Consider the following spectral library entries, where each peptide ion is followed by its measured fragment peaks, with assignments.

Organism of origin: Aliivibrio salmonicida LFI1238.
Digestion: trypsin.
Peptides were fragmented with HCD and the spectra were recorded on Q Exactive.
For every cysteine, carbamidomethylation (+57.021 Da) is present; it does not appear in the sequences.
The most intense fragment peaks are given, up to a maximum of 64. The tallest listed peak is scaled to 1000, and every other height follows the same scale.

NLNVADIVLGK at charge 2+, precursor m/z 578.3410
- 84.045 = 57
- 84.081 = 141 (imm. K-NH3)
- 86.097 = 1000 (imm. L/I)
- 87.056 = 235 (a1)
- 88.040 = 288 (imm. D)
- 101.071 = 31
- 102.055 = 50
- 104.053 = 36
- 110.072 = 62
- 120.081 = 478
- 128.107 = 40
- 129.102 = 183 (y1-H2O)
- 130.086 = 81 (y1-NH3)
- 136.075 = 76
- 138.091 = 26
- 141.102 = 79
- 143.118 = 29 (internal-VA-CO)
- 147.113 = 127 (y1)
- 155.118 = 137
- 169.097 = 27
- 171.112 = 26 (internal-VA)
- 173.128 = 811
- 175.119 = 48
- 183.113 = 238
- 185.165 = 34 (internal-IV-CO)
- 186.123 = 145 (y2-H2O)
- 187.144 = 24
- 200.139 = 978 (a2)
- 201.123 = 198
- 204.134 = 205 (y2)
- 207.112 = 45
- 211.107 = 107 (b2-NH3)
- 213.159 = 33 (internal-IV)
- 214.118 = 89 (internal-NV)
- 215.139 = 27
- 228.134 = 411 (b2)
- 229.118 = 33 (internal-DI)
- 260.196 = 50
- 286.139 = 39 (internal-VAD)
- 300.155 = 71 (internal-ADI)
- 308.123 = 31
- 317.218 = 204 (y3)
- 325.150 = 43 (b3-NH3)
- 327.203 = 27 (internal-LNV)
- 328.186 = 29 (internal-DIV)
- 334.175 = 31
- 342.177 = 112 (b3)
- 371.228 = 24
- 399.223 = 89 (internal-VADI)
- 400.182 = 91 (internal-NVAD)
- 416.286 = 93 (y4)
- 430.302 = 43
- 498.290 = 27
- 513.266 = 70
- 529.371 = 59 (y5)
- 593.365 = 41
- 612.334 = 37
- 644.396 = 60 (y6)
- 715.434 = 132 (y7)
- 722.407 = 28
- 809.437 = 76
- 814.502 = 46 (y8)
- 928.544 = 79 (y9)
- 956.507 = 67
Confidence: 0.99

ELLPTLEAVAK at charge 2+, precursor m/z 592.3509
- 84.045 = 56 (imm. E-H2O)
- 84.081 = 49 (imm. K-NH3)
- 86.097 = 1000 (imm. L/I)
- 92.054 = 19
- 92.175 = 18
- 102.055 = 52 (a1)
- 110.072 = 18
- 116.071 = 15
- 120.081 = 53
- 129.066 = 25
- 129.102 = 101 (y1-H2O)
- 130.065 = 22
- 130.086 = 41 (y1-NH3)
- 136.076 = 31
- 141.066 = 18
- 143.118 = 28 (internal-AV-CO)
- 147.113 = 99 (y1)
- 159.091 = 44
- 170.060 = 21
- 171.113 = 130 (internal-AV)
- 181.097 = 68 (internal-PT-H2O)
- 183.149 = 23 (internal-LP-CO)
- 187.144 = 18
- 197.128 = 160
- 199.108 = 112 (internal-PT)
- 200.140 = 22 (y2-H2O)
- 211.144 = 19 (internal-LP)
- 215.139 = 965 (a2)
- 218.150 = 87 (y2)
- 225.123 = 208 (b2-H2O)
- 243.134 = 935 (b2)
- 255.149 = 29
- 272.175 = 44
- 294.181 = 68 (internal-LPT-H2O)
- 300.155 = 16 (internal-EAV)
- 312.191 = 51 (internal-LPT)
- 314.170 = 40 (internal-LEA)
- 317.218 = 37 (y3)
- 338.207 = 17 (b3-H2O)
- 355.069 = 21
- 356.218 = 27 (b3)
- 388.255 = 105 (y4)
- 405.739 = 20 (y8-H2O²⁺)
- 413.239 = 38 (internal-LEAV)
- 414.744 = 440 (y8²⁺)
- 415.218 = 22 (internal-TLEA)
- 423.223 = 17
- 441.234 = 89 (internal-PTLE)
- 471.286 = 33 (y9²⁺)
- 484.277 = 29
- 494.261 = 47
- 512.271 = 156 (internal-PTLEA)
- 517.297 = 73 (y5)
- 583.305 = 17
- 583.345 = 32 (parent-H2O²⁺)
- 611.340 = 68 (internal-PTLEAV)
- 630.381 = 129 (y6)
- 664.365 = 21
- 682.375 = 44
- 713.418 = 17 (y7-H2O)
- 731.429 = 143 (y7)
- 741.413 = 22
- 828.481 = 411 (y8)
- 941.568 = 27 (y9)
Confidence: 0.99

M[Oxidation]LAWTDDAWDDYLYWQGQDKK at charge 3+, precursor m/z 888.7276
- 185.128 = 85 (internal-LA)
- 185.165 = 97
- 187.086 = 96
- 197.128 = 409 (b2-CH4SO)
- 199.181 = 68
- 200.139 = 82
- 201.123 = 116
- 207.113 = 142
- 213.087 = 111
- 215.139 = 84
- 216.097 = 65 (internal-QD-CO)
- 217.082 = 80 (internal-TD)
- 219.149 = 107
- 226.118 = 127
- 226.155 = 64
- 228.134 = 71
- 230.129 = 67 (internal-AW-CO)
- 233.132 = 917 (a2)
- 235.108 = 111
- 237.123 = 112
- 240.134 = 190
- 244.092 = 81 (internal-QD)
- 244.129 = 98 (internal-DK)
- 244.165 = 257
- 249.160 = 124 (internal-YL-CO)
- 250.153 = 68
- 258.124 = 139 (internal-AW)
- 261.127 = 1000 (b2)
- 268.165 = 376 (b3-CH4SO)
- 275.208 = 202 (y2)
- 277.155 = 81 (internal-YL)
- 282.108 = 190
- 288.134 = 68 (internal-WT)
- 300.119 = 136
- 332.109 = 143 (internal-TDD)
- 332.164 = 707 (b3)
- 364.149 = 76
- 390.235 = 63 (y3)
- 403.144 = 80 (internal-TDDA)
- 412.183 = 70
- 417.140 = 78 (internal-WDD)
- 426.161 = 90
- 462.272 = 69
- 561.307 = 85
- 571.214 = 67
- 575.315 = 358 (y5)
- 589.224 = 73
- 686.346 = 147 (y6-NH3)
- 703.375 = 151 (y6)
- 717.396 = 88
- 743.447 = 87
- 768.425 = 122
- 832.423 = 237
- 867.492 = 67
- 931.492 = 144
- 973.487 = 74
- 1052.516 = 374 (y8)
- 1056.554 = 63
- 1120.555 = 83
- 1165.602 = 206 (y9)
- 1328.665 = 144 (y10)
- 1443.693 = 170 (y11)
- 1558.718 = 183 (y12)
- 1744.796 = 88 (y13)
Confidence: 0.99

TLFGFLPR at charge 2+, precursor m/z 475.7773
- 70.066 = 223 (imm. P)
- 72.081 = 333
- 74.061 = 115 (a1)
- 84.045 = 94
- 84.081 = 74
- 86.097 = 805 (imm. L/I)
- 87.056 = 22
- 88.040 = 31
- 89.060 = 24
- 92.175 = 50
- 101.071 = 138
- 102.055 = 71
- 104.053 = 16
- 110.072 = 48
- 112.087 = 17 (imm. R-NH3)
- 120.081 = 493 (imm. F)
- 127.087 = 28
- 129.066 = 24
- 129.103 = 92
- 130.087 = 27
- 133.086 = 23
- 136.076 = 108
- 142.086 = 24
- 142.123 = 31
- 143.118 = 64
- 147.113 = 52
- 155.082 = 17
- 157.134 = 43
- 158.093 = 16 (y1-NH3)
- 159.092 = 35
- 169.097 = 14
- 169.133 = 41
- 170.060 = 19
- 173.092 = 24
- 175.119 = 76 (y1)
- 177.102 = 22 (internal-FG-CO)
- 183.149 = 47 (internal-LP-CO)
- 185.165 = 34
- 187.108 = 244
- 187.144 = 1000 (a2)
- 197.128 = 30 (b2-H2O)
- 199.180 = 32
- 201.087 = 70
- 201.123 = 29
- 204.134 = 18
- 205.097 = 39 (internal-FG)
- 211.144 = 22 (internal-LP)
- 213.160 = 14
- 215.103 = 35
- 215.139 = 234 (b2)
- 225.043 = 17
- 227.175 = 16
- 233.165 = 29
- 239.095 = 18
- 255.145 = 92 (y2-NH3)
- 272.172 = 68 (y2)
- 303.177 = 23
- 314.171 = 33
- 352.167 = 30 (internal-FGF)
- 385.255 = 36 (y3)
- 532.323 = 46 (y4)
- 589.346 = 127 (y5)
- 684.377 = 16
- 736.414 = 136 (y6)
Confidence: 0.99

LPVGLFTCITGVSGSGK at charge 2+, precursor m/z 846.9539
- 120.081 = 306 (imm. F)
- 129.102 = 367 (y1-H2O)
- 130.086 = 153 (y1-NH3)
- 136.076 = 214
- 141.102 = 70
- 147.113 = 233 (y1)
- 155.118 = 124
- 159.092 = 193
- 169.133 = 607 (internal-PV-CO)
- 175.119 = 78
- 183.113 = 221
- 183.149 = 628 (a2)
- 186.124 = 93 (y2-H2O)
- 197.128 = 393 (internal-PV)
- 200.139 = 718
- 204.134 = 251 (y2)
- 211.144 = 1000 (b2)
- 228.134 = 285
- 242.150 = 97
- 244.093 = 75
- 254.150 = 660 (internal-PVG)
- 260.197 = 99
- 268.165 = 62
- 270.181 = 89 (internal-VGL)
- 291.166 = 179 (y3)
- 292.202 = 104 (b3-H2O)
- 310.212 = 189 (b3)
- 318.181 = 96 (internal-GLF)
- 322.139 = 68
- 339.166 = 85
- 339.239 = 612 (a4)
- 348.188 = 332 (y4)
- 356.193 = 351
- 357.177 = 62
- 367.234 = 998 (b4)
- 370.244 = 71
- 371.228 = 97 (internal-ITGV)
- 388.256 = 64
- 401.218 = 67
- 417.209 = 73 (y5-H2O)
- 435.220 = 827 (y5)
- 452.323 = 426 (a5)
- 480.318 = 185 (b5)
- 486.308 = 158
- 503.284 = 94
- 514.302 = 186 (internal-PVGLF)
- 534.289 = 124 (y6)
- 591.310 = 463 (y7)
- 597.340 = 66
- 599.391 = 134 (a6)
- 616.366 = 72
- 627.388 = 78 (b6)
- 674.341 = 66 (y8-H2O)
- 692.356 = 525 (y8)
- 781.909 = 62
- 790.410 = 249 (y16²⁺)
- 805.441 = 210 (y9)
- 965.471 = 397 (y10)
- 1041.976 = 72
- 1066.520 = 673 (y11)
- 1213.588 = 769 (y12)
- 1326.674 = 135 (y13)
- 1383.694 = 536 (y14)
- 1482.760 = 202 (y15)
Confidence: 0.99

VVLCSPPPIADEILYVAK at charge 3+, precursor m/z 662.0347
- 143.118 = 224
- 147.113 = 409 (y1)
- 157.133 = 153
- 171.113 = 240
- 171.149 = 526 (a2)
- 175.119 = 299
- 183.149 = 275
- 186.123 = 386
- 187.071 = 258
- 187.144 = 285
- 191.118 = 178
- 193.133 = 208
- 197.128 = 171
- 199.144 = 581 (b2)
- 199.180 = 265
- 200.139 = 192 (y2-H2O)
- 201.123 = 180 (y2-NH3)
- 214.118 = 243
- 214.155 = 173
- 215.139 = 271
- 218.150 = 467 (y2)
- 227.175 = 204
- 232.140 = 214
- 237.123 = 189
- 240.134 = 172
- 242.149 = 292
- 245.076 = 211
- 258.108 = 235
- 314.678 = 453
- 316.114 = 219 (internal-ADE)
- 317.218 = 301 (y3)
- 319.670 = 171
- 328.675 = 542
- 358.160 = 268 (internal-DEI)
- 377.202 = 322
- 397.209 = 151 (internal-PIAD)
- 401.681 = 175
- 405.249 = 236 (internal-PPPI)
- 422.196 = 201
- 422.686 = 217
- 431.199 = 707
- 452.721 = 168
- 466.202 = 259
- 480.284 = 394 (y4)
- 486.715 = 290
- 487.208 = 225
- 495.219 = 231
- 495.720 = 1000
- 531.258 = 204
- 541.279 = 267 (b5-H2O)
- 559.290 = 437 (b5)
- 591.312 = 169 (internal-PPPIAD)
- 593.368 = 335 (y5)
- 646.357 = 239
- 650.363 = 179
- 656.343 = 415 (b6)
- 706.448 = 233 (y6)
- 714.414 = 197
- 751.410 = 164
- 759.439 = 267
- 866.435 = 239
- 940.454 = 172
- 950.518 = 279 (y8)
- 1021.556 = 464 (y9)
Confidence: 0.99